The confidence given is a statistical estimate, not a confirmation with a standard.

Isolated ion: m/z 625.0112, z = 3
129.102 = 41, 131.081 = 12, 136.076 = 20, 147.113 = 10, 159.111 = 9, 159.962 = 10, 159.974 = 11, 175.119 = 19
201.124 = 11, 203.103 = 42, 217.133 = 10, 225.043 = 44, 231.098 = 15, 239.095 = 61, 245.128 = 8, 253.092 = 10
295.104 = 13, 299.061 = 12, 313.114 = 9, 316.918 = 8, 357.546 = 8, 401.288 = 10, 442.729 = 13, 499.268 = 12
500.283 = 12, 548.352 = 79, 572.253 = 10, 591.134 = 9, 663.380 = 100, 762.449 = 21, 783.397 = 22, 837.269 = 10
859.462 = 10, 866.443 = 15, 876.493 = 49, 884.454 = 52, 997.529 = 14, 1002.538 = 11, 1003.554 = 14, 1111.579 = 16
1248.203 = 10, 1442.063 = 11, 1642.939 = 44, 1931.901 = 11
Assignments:
y5 663.380
y4 548.352
b8 884.454
y7 876.493
y14 1642.939
a2 203.103
b7 783.397
y6 762.449
y1 175.119
b10 1111.579
b2 231.098
b8-H2O 866.443
b9 997.529
b8++ 442.729
b9++ 499.268
b4 500.283
y3 401.288
y7-NH3 859.462
Top hit: TELRPGETLNVN[Deamidated]FLLR, probability 99%
Molecular formula: C83H137N23O26
Calculated mass: 1872.0105 Da
Error: +0.7 ppm
Backbone bonds with an ion: 10 of 15
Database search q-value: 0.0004
Source protein: Complement C3 (C3, P01024)
Protein positions: 463-478
Organism: Homo sapiens
Observed mass: 1872.012 Da

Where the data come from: Sample organism: Homo sapiens. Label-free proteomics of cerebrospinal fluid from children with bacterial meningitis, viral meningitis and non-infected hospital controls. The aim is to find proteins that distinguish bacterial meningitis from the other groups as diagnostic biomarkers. Recorded for this sample: material: cerebrospinal fluid. The sample was digested using trypsin. MS/MS acquired on Q Exactive. Charge deconvolution was applied to those fragments whose charge was readable.